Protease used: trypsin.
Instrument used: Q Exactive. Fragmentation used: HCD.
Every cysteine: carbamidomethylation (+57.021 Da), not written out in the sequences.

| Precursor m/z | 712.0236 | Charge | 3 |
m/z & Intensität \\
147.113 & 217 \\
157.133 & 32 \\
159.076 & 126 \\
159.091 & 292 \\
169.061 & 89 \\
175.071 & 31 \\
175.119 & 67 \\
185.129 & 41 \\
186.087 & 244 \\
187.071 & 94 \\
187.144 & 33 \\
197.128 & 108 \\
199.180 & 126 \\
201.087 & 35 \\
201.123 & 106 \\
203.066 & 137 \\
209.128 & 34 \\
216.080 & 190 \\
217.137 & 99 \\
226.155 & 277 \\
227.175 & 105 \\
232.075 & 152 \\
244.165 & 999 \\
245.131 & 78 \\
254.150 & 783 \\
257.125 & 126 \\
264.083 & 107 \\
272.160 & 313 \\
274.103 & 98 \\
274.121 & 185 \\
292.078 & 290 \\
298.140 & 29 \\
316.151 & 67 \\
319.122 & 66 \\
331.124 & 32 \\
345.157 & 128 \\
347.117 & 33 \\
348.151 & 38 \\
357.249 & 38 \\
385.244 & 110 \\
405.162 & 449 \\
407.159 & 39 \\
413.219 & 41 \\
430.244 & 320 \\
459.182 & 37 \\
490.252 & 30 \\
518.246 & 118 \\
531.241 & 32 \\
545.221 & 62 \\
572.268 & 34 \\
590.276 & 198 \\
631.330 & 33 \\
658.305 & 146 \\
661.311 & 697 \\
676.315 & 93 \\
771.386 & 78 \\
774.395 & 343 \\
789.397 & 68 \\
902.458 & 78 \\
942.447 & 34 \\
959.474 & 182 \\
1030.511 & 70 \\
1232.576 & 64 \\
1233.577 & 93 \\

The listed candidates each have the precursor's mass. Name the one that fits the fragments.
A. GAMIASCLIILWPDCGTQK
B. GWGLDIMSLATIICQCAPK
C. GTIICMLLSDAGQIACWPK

The answer is C.

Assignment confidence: almost certain
Peak labels:
147.113,y_1
157.133,internal IA-CO
159.076,b_2
159.091,imm W
175.071,internal SD-CO
185.129,internal IA
186.087,internal GQ
187.071,internal DA
199.180,internal II-CO
201.123,internal LS
203.066,internal SD
217.137,internal ML-CO
226.155,y_2-H2O
227.175,internal II
232.075,internal AC
244.165,y_2
245.131,internal ML
254.150,b_3-H2O
257.125,internal AGQ
264.083,internal CM-CO
272.160,b_3
274.103,internal SDA
274.121,internal IC
292.078,internal CM
298.140,internal LSD-H2O
316.151,internal LSD
319.122,internal CW-CO
331.124,internal SDAG
345.157,internal IAC
347.117,internal CW
357.249,a_4
385.244,b_4
405.162,internal ICM
413.219,y_3-NH3
430.244,y_3
518.246,internal IICM
531.241,internal IACW
572.268,y_4-H2O
590.276,y_4
658.305,b_6-H2O
661.311,y_5
676.315,b_6
771.386,b_7-H2O
774.395,y_6
789.397,b_7
902.458,y_7
942.447,y_8-NH3
959.474,y_8
1030.511,y_9
1232.576,y_11
1233.577,y_11 isotope